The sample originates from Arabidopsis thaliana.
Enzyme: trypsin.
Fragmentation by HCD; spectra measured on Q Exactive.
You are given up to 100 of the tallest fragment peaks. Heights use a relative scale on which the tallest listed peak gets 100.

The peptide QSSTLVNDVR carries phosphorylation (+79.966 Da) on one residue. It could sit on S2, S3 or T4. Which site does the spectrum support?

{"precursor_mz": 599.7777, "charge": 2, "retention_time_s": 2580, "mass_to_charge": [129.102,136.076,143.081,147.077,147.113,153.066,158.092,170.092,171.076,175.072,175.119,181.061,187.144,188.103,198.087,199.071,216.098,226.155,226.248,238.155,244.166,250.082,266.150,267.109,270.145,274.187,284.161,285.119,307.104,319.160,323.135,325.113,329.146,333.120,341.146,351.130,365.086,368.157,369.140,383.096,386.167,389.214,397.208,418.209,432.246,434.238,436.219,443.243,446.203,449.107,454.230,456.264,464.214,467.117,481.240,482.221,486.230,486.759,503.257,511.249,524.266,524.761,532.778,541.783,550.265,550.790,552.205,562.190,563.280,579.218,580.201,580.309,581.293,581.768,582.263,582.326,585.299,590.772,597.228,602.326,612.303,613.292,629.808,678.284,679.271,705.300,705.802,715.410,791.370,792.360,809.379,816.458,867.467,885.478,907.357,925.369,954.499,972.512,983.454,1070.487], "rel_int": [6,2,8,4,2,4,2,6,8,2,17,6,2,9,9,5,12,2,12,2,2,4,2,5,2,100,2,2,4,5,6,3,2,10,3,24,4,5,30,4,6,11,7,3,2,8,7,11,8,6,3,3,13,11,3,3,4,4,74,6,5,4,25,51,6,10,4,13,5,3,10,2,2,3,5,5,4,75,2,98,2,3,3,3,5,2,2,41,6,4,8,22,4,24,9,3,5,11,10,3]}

Localized to S3: QSS(+79.97)TLVNDVR. Putting the modification on S3 matches b2+ at 216.098 and y8+ at 983.454; putting it on S2 does not. Putting the modification on S3 matches b3+ at 383.096 and y7+ at 816.458; putting it on T4 does not.

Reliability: very high
Interpreted peaks: {"158.09": "y1-NH3+", "175.12": "y1+", "188.10": "a2+", "198.09": "b2-H2O+", "199.07": "b2-NH3+", "216.10": "b2+", "274.19": "y2+", "285.12": "b3-H3PO4+", "329.15": "internal VND", "365.09": "b3-H2O+", "383.10": "b3+", "386.17": "b4-H3PO4+", "389.21": "y3+", "443.24": "y8-H3PO4++", "467.12": "b4-NH3+", "486.23": "y4-NH3+", "486.76": "y9-H3PO4++", "503.26": "y4+", "550.79": "parent-H3PO4++", "579.22": "b5-H2O+", "580.20": "b5-NH3+", "585.30": "y5-NH3+", "590.77": "parent-H2O++", "597.23": "b5+", "602.33": "y5+", "678.28": "b6-H2O+", "679.27": "b6-NH3+", "715.41": "y6+", "816.46": "y7+", "885.48": "y8-H3PO4+", "907.36": "b8-H2O+", "925.37": "b8+", "972.51": "y9-H3PO4+", "983.45": "y8+", "1070.49": "y9+"}